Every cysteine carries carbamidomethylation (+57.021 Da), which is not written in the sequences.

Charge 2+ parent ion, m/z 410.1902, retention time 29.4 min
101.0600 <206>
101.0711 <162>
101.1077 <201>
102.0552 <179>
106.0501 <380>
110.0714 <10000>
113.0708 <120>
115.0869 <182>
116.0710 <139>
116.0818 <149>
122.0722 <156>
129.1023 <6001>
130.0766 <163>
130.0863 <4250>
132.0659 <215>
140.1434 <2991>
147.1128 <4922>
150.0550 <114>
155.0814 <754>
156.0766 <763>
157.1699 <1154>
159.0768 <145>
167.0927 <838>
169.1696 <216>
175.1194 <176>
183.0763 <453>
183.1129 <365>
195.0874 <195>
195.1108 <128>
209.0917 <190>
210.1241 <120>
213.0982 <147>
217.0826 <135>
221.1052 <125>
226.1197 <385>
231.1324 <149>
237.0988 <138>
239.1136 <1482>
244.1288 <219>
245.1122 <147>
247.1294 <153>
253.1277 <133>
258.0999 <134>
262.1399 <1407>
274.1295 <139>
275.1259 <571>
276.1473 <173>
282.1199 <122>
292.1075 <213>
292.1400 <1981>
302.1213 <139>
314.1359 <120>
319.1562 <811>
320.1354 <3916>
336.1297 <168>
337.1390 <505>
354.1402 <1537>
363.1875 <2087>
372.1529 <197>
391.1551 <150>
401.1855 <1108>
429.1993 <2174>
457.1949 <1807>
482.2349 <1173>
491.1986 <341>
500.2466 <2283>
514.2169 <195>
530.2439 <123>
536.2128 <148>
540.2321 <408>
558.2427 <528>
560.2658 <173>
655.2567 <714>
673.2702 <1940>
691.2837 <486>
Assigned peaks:
ion	m/z
Imm-Q	101.0711
Imm-K	101.1077
Imm-H	110.0714
y1-H2O	129.1023
y1-NH3	130.0863
y1	147.1128
a2	155.0814
b2	183.0763
internal TD	217.0826
internal HT-H2O	221.1052
internal HT	239.1136
y2-H2O	244.1288
y2-NH3	245.1122
internal HH-CO	247.1294
y2	262.1399
internal HH	275.1259
a3	292.1400
b3-H2O	302.1213
y5^2+	319.1562
b3	320.1354
internal HTD-H2O	336.1297
b6^2+	337.1390
internal HTD	354.1402
y3	363.1875
parent-H2O^2+	401.1855
a4	429.1993
b4	457.1949
y4-H2O	482.2349
internal HHTD	491.1986
y4	500.2466
a5	530.2439
b5-H2O	540.2321
b5	558.2427
b6-H2O	655.2567
b6	673.2702
Potential peptides:
* [Gln->pyro-Glu]-QAHHTDK - 99%
Formula: C34H50N12O12 | Intensity explained: 81% | Cleavages seen: 5 of 6 | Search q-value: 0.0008 | Observed mass: 818.366 Da | Order not shown by the fragments: Q1-A2

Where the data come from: In terms of species, the sample is from Homo sapiens. Sample conditions: material: skin stratum corneum (tape strip); clinical group: normal skin. The proteins were cleaved with trypsin. The instrument in this experiment was Q Exactive; ions were fragmented by HCD.